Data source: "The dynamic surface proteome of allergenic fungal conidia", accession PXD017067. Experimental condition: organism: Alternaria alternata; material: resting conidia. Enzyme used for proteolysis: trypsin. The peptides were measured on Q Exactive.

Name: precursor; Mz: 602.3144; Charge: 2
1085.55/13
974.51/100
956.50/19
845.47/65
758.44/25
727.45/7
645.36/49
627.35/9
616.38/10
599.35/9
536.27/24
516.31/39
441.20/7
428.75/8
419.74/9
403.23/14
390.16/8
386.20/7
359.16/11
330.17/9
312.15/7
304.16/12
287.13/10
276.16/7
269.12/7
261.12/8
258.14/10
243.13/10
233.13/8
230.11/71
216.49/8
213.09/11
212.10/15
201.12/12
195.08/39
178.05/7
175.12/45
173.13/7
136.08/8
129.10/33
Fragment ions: y1 175.12, y2 304.16, y3 403.23, y4 516.31, y5 645.36, y6 758.44, y7 845.47, y8 974.51, b2 230.11, b3 359.16, y2-NH3 287.13, y3-NH3 386.20, y5-H2O 627.35, y8-H2O 956.50, y9-NH3 1085.55, b2-H2O 212.10, b2-NH3 213.09, internal-SI-CO 173.13, internal-SI 201.12, internal-IE 243.13, internal-ESI-H2O 312.15, internal-ESI 330.17
Call: TQESIELVER [high, 99%]
Chemical formula: C50H86N14O20
Precursor mass error: -0.0 ppm
Share of listed intensity explained: 72%
Bonds covered: 8 of 9
Measured neutral mass: 1202.614 Da
Termini: one end was not made by the enzyme